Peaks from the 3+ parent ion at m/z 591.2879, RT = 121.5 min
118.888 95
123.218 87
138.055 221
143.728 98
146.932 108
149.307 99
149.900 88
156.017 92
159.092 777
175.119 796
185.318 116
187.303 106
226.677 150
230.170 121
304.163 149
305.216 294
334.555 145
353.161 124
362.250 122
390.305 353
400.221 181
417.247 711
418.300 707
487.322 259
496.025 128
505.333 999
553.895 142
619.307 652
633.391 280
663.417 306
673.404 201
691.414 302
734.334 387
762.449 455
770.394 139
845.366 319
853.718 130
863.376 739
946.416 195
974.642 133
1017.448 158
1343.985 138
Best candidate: [TMTpro]-ISWAM[Oxidation]EDSDLER
Probability: 0.99
Competing matches: nothing close
Elemental formula: C69[13C]7H119N17[15N]2O27S; Theoretical neutral mass: 1770.8419 Da; Mass error: -0.0 ppm; Matched intensity: 76%; Protein match: Phytanoyl-CoA hydroxylase-interacting protein (Phyhip, Q8K0S0); Organism: Mus musculus; Stretches of unproven order: S8-D9
Ion assignments: 175.12 [y1] | 304.16 [y2] | 417.25 [y3] | 619.31 [y5] | 734.33 [y6] | 863.38 [y7] | 418.30 [b1] | 505.33 [b2] | 691.41 [b3] | 762.45 [b4] | 400.22 [y3-NH3] | 845.37 [y7-H2O] | 946.42 [y8-CH4SO] | 1017.45 [y9-CH4SO] | 487.32 [b2-H2O] | 673.40 [b3-H2O] | 390.31 [a1] | 663.42 [a3] | 159.09 [immonium W] | 305.22 [whole tag]

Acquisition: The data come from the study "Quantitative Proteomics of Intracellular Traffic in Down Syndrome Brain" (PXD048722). Taxon: Mus musculus. Sample conditions: strain: Ts65Dn x B6C3F1 offspring; material: cerebral cortex synaptic fraction; extract: Triton-insoluble synaptic fraction. Peptides were produced with trypsin as the protease. MS instrument: Orbitrap Fusion.